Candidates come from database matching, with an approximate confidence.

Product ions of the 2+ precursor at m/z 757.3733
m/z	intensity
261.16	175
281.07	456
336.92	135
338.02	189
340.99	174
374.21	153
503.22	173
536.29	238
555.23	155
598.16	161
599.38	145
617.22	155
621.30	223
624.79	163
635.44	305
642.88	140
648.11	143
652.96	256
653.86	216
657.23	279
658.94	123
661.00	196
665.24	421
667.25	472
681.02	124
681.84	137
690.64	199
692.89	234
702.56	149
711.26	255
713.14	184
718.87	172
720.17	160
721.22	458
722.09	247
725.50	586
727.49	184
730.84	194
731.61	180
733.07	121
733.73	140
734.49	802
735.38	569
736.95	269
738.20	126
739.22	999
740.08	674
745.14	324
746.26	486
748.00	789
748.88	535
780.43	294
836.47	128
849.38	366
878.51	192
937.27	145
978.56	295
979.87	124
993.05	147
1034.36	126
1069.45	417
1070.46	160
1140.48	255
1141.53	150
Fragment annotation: 536.29 [y4]; 734.49 [y6 +PT]; 849.38 [y7 +D]; 1069.45 [y9 +GY]; 1140.48 [y10 +A]; 261.16 [b2 +LF]; 374.21 [b3 +L]; 665.24 [b6 +AGY]; 780.43 [b7 +D]; 978.56 [b9 +PT]; 1070.46 [y9 M+1]; 1141.53 [y10 M+1]
Best match: LFLAGYDPTPTM[Dioxidation]R
Probability correct: 85%
PTMs: dioxidation on M12 | Formula: C68H104N16O21S | Bond coverage: 6 of 12 | Precursor neutral mass: 1512.732 Da | Order not fixed by the main ion series: L1-F2, G5-Y6, P8-T9, P10-R13

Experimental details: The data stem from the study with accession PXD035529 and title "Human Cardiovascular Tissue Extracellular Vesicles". Sample conditions: organism: Homo sapiens; material: carotid artery tissue extracellular vesicles. Protease used: trypsin. Acquired on Orbitrap Fusion Lumos with CID. Fragment tolerance: 0.5 m/z.